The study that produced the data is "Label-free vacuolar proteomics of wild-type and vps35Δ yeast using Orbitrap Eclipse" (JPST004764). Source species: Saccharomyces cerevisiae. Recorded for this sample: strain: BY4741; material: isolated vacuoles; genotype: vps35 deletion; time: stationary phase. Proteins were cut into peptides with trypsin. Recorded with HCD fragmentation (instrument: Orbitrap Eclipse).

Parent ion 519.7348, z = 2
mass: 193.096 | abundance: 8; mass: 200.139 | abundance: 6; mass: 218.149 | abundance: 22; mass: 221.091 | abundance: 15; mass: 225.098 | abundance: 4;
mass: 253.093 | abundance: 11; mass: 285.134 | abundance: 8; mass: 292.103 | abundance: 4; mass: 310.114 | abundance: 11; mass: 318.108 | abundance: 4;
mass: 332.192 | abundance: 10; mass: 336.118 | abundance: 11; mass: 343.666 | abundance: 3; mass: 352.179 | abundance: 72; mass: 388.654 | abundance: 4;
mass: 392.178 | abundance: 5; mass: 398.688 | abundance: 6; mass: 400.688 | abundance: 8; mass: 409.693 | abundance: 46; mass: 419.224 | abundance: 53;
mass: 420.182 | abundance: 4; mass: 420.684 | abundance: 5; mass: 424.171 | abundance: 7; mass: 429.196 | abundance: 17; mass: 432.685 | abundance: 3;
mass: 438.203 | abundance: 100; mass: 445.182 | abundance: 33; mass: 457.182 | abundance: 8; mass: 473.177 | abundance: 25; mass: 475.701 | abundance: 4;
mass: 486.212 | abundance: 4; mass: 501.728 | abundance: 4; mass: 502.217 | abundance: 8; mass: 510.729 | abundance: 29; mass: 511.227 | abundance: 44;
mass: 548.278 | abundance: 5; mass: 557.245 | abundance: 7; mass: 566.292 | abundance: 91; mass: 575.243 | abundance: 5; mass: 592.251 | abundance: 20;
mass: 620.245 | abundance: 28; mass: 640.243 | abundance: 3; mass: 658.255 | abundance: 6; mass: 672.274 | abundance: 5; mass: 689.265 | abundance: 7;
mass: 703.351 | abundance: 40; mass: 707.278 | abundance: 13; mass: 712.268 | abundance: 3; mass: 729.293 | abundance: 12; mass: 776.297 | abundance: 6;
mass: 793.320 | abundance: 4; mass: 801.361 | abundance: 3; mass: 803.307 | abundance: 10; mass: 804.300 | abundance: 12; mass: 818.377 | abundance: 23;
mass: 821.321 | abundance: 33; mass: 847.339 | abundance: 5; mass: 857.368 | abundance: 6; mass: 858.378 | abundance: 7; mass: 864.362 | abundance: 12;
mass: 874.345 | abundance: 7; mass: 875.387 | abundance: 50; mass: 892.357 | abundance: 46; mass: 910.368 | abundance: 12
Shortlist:
- YGDHFSNAK (0.99)
Modifications: none
Elemental formula: C46H63N13O15
Calculated monoisotopic mass: 1037.4567 Da
Error: -1.6 ppm
Intensity explained: 84%
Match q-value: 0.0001
Source protein: Zinc-dependent endopolyphosphatase (PPN2, P40152)
Protein positions: 264-272
Taxon: Saccharomyces cerevisiae
Neutral mass: 1037.455 Da
Fragment ions:
a2	193.096
y2-H2O	200.139
y2	218.149
b2	221.091
internal-DH-CO	225.098
internal-DH	253.093
internal-HF	285.134
internal-GDH	310.114
b3-H2O	318.108
y3	332.192
b3	336.118
y6-NH3++	343.666
y6++	352.179
y7-H2O++	400.688
y7++	409.693
y4	419.224
y8-H2O++	429.196
y8++	438.203
a4	445.182
internal-GDHF	457.182
b4	473.177
internal-HFSN	486.212
prec-H2O++	510.729
prec-NH3++	511.227
y5-H2O	548.278
y5	566.292
a5	592.251
b5	620.245
b6-H2O	689.265
y6	703.351
b6	707.278
a7	793.320
b7-H2O	803.307
b7-NH3	804.300
y7	818.377
b7	821.321
y8-NH3	858.378
a8	864.362
b8-H2O	874.345
b8	892.357